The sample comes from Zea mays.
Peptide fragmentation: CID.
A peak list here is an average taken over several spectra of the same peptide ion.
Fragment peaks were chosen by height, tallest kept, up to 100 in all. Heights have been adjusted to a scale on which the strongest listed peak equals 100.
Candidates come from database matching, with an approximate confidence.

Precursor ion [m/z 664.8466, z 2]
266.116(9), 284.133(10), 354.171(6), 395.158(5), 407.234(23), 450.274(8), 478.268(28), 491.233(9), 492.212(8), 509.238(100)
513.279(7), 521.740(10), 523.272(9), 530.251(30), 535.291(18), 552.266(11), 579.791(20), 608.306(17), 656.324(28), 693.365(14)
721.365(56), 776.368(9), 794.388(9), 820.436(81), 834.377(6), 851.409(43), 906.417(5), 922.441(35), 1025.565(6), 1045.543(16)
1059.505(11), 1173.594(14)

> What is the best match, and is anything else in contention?
GLVHAGWVPQQH
Confidence in the match: firm, 99%
Could also be: none found

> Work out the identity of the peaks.
284.133	y2
509.238	y4
608.306	y5
794.388	y6
851.409	y7
922.441	y8
1059.505	y9
530.251	y9 2+
579.791	y10 2+
407.234	b4
478.268	b5
535.291	b6
721.365	b7
820.436	b8
1045.543	b10
523.272	b10 2+
1173.594	b11
266.116	y2-H2O
395.158	y3-NH3
491.233	y4-H2O
492.212	y4-NH3
834.377	y7-NH3
521.740	y9-NH3 2+
450.274	a5
693.365	a7
656.324	precursor-NH3 2+
354.171	int. PQQ